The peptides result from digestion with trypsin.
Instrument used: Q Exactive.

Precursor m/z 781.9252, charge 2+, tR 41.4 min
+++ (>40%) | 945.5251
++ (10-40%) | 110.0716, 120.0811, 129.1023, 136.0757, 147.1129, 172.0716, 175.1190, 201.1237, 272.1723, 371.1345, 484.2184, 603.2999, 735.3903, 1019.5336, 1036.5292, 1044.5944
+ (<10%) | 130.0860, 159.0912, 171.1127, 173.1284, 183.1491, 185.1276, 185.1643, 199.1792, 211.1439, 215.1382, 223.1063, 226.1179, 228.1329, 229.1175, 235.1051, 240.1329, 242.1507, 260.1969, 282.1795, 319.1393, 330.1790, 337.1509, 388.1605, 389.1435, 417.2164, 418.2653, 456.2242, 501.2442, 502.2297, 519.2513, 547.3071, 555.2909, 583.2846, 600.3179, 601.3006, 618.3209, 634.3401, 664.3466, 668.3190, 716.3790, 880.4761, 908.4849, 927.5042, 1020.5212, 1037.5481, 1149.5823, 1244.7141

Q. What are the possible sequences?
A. GNFSLVPITSEGTLK
Conf.: almost certain, 99%

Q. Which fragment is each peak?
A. 120.08 [immonium F] | 129.10 [y1-H2O] | 130.09 [y1-NH3] | 147.11 [y1] | 172.07 [b2] | 173.13 [internal-SL-CO] | 183.15 [internal-PI-CO] | 201.12 [internal-SL] | 211.14 [internal-PI] | 215.14 [internal-IT] | 260.20 [y2] | 319.14 [b3] | 388.16 [b4-H2O] | 389.14 [b4-NH3] | 418.27 [y4] | 501.24 [b5-H2O] | 502.23 [b5-NH3] | 519.25 [b5] | 547.31 [y5] | 600.32 [b6-H2O] | 601.30 [b6-NH3] | 618.32 [b6] | 634.34 [y6] | 735.39 [y7] | 945.53 [y9] | 1044.59 [y10] | 1244.71 [y12]

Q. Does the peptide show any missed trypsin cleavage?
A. The peptide contains none.

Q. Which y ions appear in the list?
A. y1, y2, y4, y5, y6, y7, y9, y10 and y12.

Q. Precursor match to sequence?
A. Theoretical m/z 781.9249; mass error +0.4 ppm.

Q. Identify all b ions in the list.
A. b2, b3, b5 and b6.